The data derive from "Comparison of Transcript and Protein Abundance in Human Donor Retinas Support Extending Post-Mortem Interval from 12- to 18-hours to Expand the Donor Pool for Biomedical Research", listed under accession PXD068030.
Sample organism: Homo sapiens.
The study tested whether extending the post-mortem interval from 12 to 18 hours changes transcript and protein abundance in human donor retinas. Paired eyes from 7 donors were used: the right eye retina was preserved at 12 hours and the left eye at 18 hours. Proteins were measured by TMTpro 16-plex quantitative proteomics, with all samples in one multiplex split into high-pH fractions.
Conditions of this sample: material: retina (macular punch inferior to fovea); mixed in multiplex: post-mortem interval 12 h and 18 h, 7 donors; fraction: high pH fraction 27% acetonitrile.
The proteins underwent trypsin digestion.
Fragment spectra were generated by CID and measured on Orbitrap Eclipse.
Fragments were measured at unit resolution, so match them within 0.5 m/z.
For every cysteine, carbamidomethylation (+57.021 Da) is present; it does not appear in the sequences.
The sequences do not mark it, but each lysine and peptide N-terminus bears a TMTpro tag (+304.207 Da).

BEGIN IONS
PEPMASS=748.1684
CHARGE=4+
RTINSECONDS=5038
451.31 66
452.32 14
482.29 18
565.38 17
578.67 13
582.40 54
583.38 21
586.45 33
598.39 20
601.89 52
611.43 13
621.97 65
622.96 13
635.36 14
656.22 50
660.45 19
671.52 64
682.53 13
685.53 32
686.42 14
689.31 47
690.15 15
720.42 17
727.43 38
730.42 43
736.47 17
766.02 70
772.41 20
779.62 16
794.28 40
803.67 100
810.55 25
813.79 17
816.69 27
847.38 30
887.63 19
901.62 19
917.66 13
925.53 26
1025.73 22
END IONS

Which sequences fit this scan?
* ATHVVQSEVDKYVDDIMK	firm

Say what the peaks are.
451.31: y1
452.32: y1 isotope
565.38: y2-NH3
582.40: y2
583.38: y2 isotope
586.45: a3
601.89: b11^3+
656.22: b12^3+
689.31: b13^3+
766.02: b15^3+
803.67: b16^3+
810.55: y4
847.38: b17^3+
917.66: y10^2+
925.53: y5
1025.73: y12^2+

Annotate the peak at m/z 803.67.
The peak at m/z 803.67 is b16^3+: the first 16 residues (ATHVVQSEVDKYVDDI), charge 3+.

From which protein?
ELMO domain-containing protein 2 (ELMOD2, Q8IZ81), residues 62 to 79.

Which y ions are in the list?
y1, y2, y4, y5, y10 and y12.